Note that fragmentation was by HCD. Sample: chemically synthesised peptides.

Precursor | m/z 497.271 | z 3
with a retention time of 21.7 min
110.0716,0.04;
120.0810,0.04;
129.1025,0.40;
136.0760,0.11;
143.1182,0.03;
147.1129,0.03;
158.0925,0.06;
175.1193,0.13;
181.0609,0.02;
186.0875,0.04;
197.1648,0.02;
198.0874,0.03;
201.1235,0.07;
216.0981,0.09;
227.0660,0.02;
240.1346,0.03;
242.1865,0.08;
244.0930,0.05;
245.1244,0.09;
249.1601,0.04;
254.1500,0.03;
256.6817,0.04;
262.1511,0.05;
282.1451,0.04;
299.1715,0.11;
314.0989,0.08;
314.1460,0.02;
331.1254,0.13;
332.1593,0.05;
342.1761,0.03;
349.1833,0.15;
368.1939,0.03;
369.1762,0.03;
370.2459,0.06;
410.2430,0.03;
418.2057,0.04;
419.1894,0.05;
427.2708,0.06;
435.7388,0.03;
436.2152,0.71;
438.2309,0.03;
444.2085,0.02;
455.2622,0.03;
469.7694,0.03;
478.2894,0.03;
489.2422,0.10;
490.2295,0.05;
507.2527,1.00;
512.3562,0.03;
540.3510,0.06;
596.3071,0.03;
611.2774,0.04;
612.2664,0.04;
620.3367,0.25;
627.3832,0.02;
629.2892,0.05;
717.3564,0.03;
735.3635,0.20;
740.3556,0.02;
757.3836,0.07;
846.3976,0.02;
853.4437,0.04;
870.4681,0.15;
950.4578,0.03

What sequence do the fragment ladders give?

The precursor appears at m/z 497.271 with charge 3+; its neutral mass is 1488.791 Da.

From the C-terminus, the y series, with water plus one proton (19.018) as its origin:
y1 175.1193: +156.1015 = R
y2 262.1511: +87.0318 = S
y3 349.1833: +87.0322 = S
y4 436.2152: +87.0319 = S
y5 507.2527: +71.0375 = A
y6 620.3367: +113.0840 = L/I
y7 735.3635: +115.0268 = D
y9 950.4578: +215.0943 = tentatively N + T, or Q + S, order unknown
How far from the last y ion to MH+? 539.34 = an unresolved gap

Beginning at a proton (1.007), read the b ions from the N-terminus:
b2 242.1865: +241.1792 = tentatively K + L/I, order unknown
b3 370.2459: +128.0594 = Q
b4 427.2708: +57.0249 = G
b5 540.3510: +113.0802 = L/I
b6 627.3832: +87.0322 = S
b8 870.4681: +243.0849 = tentatively D + Q, or E + N, or G + W, order unknown

Given the precursor mass, the b ion at 627.3832 and the y ion at 735.3635 break bonds that are 128.06 apart: Q

Reading, N- to C-terminus: <241.1792>QGLSQDLASSSR (unresolved stretches are given as masses). Each L may be isoleucine.

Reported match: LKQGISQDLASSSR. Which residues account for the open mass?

The gap of 241.1792 is LK, calculated 241.179.
The whole peptide comes to 1488.790 Da, against 1488.791 measured.

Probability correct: 0.95
Could also be: KLQGISQDLASSSR: 0.05
Peak annotations (top candidate): 175.1193 [y1+], 262.1511 [y2+], 349.1833 [y3+], 436.2152 [y4+], 507.2527 [y5+], 620.3367 [y6+], 735.3635 [y7+], 950.4578 [y9+], 242.1865 [b2+], 370.2459 [b3+], 427.2708 [b4+], 540.3510 [b5+], 627.3832 [b6+], 870.4681 [b8+], 435.7388 [b8++], 158.0925 [y1-NH3+], 245.1244 [y2-NH3+], 332.1593 [y3-NH3+], 418.2057 [y4-H2O+], 419.1894 [y4-NH3+], 489.2422 [y5-H2O+], 490.2295 [y5-NH3+], 717.3564 [y7-H2O+], 846.3976 [y8-NH3+], 410.2430 [b4-NH3+], 853.4437 [b8-NH3+], 512.3562 [a5+], 186.0875 [internal QG], 198.0874 [internal SQ-H2O], 201.1235 [internal IS], 216.0981 [internal SQ], 244.0930 [internal QD], 299.1715 [internal QGI], 331.1254 [internal SQD], 444.2085 [internal ISQD]